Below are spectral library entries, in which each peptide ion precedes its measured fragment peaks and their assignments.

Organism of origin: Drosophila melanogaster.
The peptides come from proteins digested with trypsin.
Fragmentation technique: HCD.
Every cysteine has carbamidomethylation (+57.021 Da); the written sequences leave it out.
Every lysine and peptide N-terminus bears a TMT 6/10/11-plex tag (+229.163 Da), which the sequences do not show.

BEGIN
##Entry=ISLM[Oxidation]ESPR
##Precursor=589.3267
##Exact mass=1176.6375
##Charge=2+
peak,Ion m/z,rel. int.,label
1,110.07,96,
2,112.09,58,R-NH3 immonium
3,115.09,61,
4,116.07,39,
5,120.08,74,
6,136.08,225,
7,140.08,54,
8,141.10,30,
9,147.11,118,
10,158.09,95,y1-NH3
11,173.13,43,
12,173.15,39,
13,175.12,266,y1
14,184.10,33,
15,186.15,31,
16,201.12,38,
17,212.14,50,
18,227.86,28,
19,230.17,561,tag ion
20,248.18,42,
21,255.15,227,y2-NH3
22,270.16,33,
23,272.17,97,y2
24,287.23,35,
25,315.26,151,a1
26,329.24,35,
27,342.18,45,y3-NH3
28,343.25,125,b1
29,344.18,39,
30,359.20,128,y3
31,376.28,122,
32,393.23,42,
33,402.29,59,a2
34,430.29,111,b2
35,473.33,68,
36,488.25,38,y4
37,506.32,46,
38,514.31,136,
39,515.38,77,a3
40,522.29,136,
41,542.32,47,
42,543.37,143,b3
43,548.32,53,
44,557.33,999,precursor-CH4SO^2
45,571.29,30,y5-CH4SO
46,572.40,32,
47,581.82,69,
48,602.29,65,
49,620.36,105,
50,626.41,119,b4-CH4SO
51,684.37,31,y6-CH4SO
52,703.40,45,
53,727.46,33,
54,755.45,185,b5-CH4SO
55,771.40,200,y7-CH4SO
56,814.49,37,
57,833.44,74,
58,842.48,85,b6-CH4SO
59,884.49,66,
60,941.51,29,
61,955.53,48,
62,956.52,136,
63,958.53,171,
64,959.53,260,
END
Match confidence: firm

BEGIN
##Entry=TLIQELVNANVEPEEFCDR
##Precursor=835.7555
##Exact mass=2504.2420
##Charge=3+
peak,Ion m/z,rel. int.,label
1,101.07,144,Q immonium
2,102.06,217,E immonium
3,105.00,119,
4,106.12,137,
5,106.12,180,
6,106.12,169,
7,120.08,307,F immonium
8,120.74,179,
9,120.74,150,
10,122.84,135,
11,138.61,135,
12,158.09,181,y1-NH3
13,160.74,142,
14,160.75,152,
15,175.12,533,y1
16,175.84,113,
17,186.09,134,internal NA
18,188.16,116,
19,188.65,120,
20,198.60,116,
21,199.11,185,internal EP-CO
22,213.73,728,
23,224.52,155,
24,224.52,112,
25,227.10,309,internal EP
26,230.17,512,tag ion
27,259.09,137,internal EE
28,260.00,112,
29,276.06,117,internal CD
30,283.10,120,
31,303.22,138,a1
32,324.93,115,
33,327.08,132,
34,331.22,366,b1
35,336.35,124,
36,356.14,244,internal EPE
37,358.50,124,
38,380.14,161,
39,416.31,197,a2
40,430.21,120,
41,433.15,126,y3-NH3
42,444.30,913,b2
43,529.39,134,a3
44,557.39,999,b3
45,597.25,199,y4
46,655.79,115,
47,685.44,611,b4
48,726.29,113,y5
49,754.62,124,
50,787.49,139,
51,814.49,832,b5
52,840.83,114,
53,863.43,112,
54,927.57,247,b6
55,928.57,269,b6 M+1
56,952.38,206,y7
57,1049.32,117,
58,1125.43,138,
59,1266.71,152,
60,1472.00,144,
61,1614.65,144,
62,1666.86,157,
63,2300.42,195,
64,2311.84,275,
END
Match confidence: firm

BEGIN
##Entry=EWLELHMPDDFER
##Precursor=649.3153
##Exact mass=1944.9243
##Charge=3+
peak,Ion m/z,rel. int.,label
1,102.06,46,E immonium
2,106.07,39,
3,106.12,53,
4,106.12,60,
5,109.34,40,
6,110.07,999,H immonium
7,110.91,38,
8,112.09,60,R-NH3 immonium
9,113.85,45,
10,116.05,42,
11,116.07,57,
12,120.08,117,F immonium
13,120.44,42,
14,120.74,65,
15,120.75,83,
16,138.61,74,
17,141.61,47,
18,149.12,41,
19,158.09,81,y1-NH3
20,159.09,63,W immonium
21,160.75,72,
22,173.09,39,
23,175.12,277,y1
24,185.09,43,internal PD-CO
25,188.66,62,
26,193.11,109,
27,193.33,36,
28,213.09,99,internal PD
29,230.17,232,tag ion
30,235.11,74,
31,236.67,44,
32,236.87,38,
33,251.15,64,internal LH
34,301.98,83,
35,328.11,213,internal PDD
36,331.22,74,a1
37,335.41,50,
38,336.99,43,
39,338.44,44,
40,354.18,45,
41,359.21,323,b1
42,444.08,43,
43,447.19,54,
44,451.23,213,y3
45,456.20,41,
46,487.36,52,
47,487.38,42,
48,501.32,48,
49,517.30,113,a2
50,545.29,283,b2
51,560.70,52,
52,566.26,123,y4
53,630.38,85,a3
54,658.38,218,b3
55,759.42,97,a4
56,759.59,59,
57,778.34,137,y6
58,787.42,359,b4
59,900.51,53,b5
60,1429.62,46,
61,1692.60,51,
END
Match confidence: firm

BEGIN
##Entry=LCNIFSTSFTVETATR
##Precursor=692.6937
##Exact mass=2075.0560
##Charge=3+
peak,Ion m/z,rel. int.,label
1,110.07,345,
2,112.04,43,
3,120.08,999,F immonium
4,136.08,315,
5,147.11,103,
6,158.09,74,y1-NH3
7,159.09,84,
8,171.08,63,
9,173.09,46,internal TA
10,173.13,62,internal TV-CO
11,175.12,252,y1
12,183.11,51,internal TV-H2O
13,187.11,48,
14,197.13,47,
15,201.12,92,internal TV
16,207.11,68,
17,226.08,65,
18,227.10,45,
19,227.85,52,
20,228.13,42,internal NI
21,229.12,53,internal VE
22,230.17,331,tag ion
23,240.10,63,
24,244.09,47,
25,248.18,55,
26,258.15,47,
27,259.14,55,y2-NH3
28,284.12,54,
29,315.26,54,a1
30,343.20,49,
31,343.25,119,b1
32,351.71,78,
33,360.28,45,
34,376.28,104,
35,448.25,93,y4
36,457.30,56,
37,473.28,43,
38,492.30,44,
39,501.33,72,
40,503.29,149,b2
41,506.31,57,
42,515.30,44,
43,577.30,140,y5
44,589.33,74,a3
45,598.85,155,
46,605.39,53,
47,614.37,48,
48,617.33,497,b3
49,657.38,54,
50,675.39,42,
51,676.36,147,y6
52,680.38,59,
53,702.42,165,a4
54,716.40,51,
55,728.45,52,
56,730.41,324,b4
57,777.41,177,y7
58,814.47,70,
59,877.48,167,b5
60,924.48,82,y8
61,946.50,42,b6-H2O
62,1011.51,93,y9
63,1134.58,43,b8-H2O
64,1199.60,57,y11
END
Match confidence: firm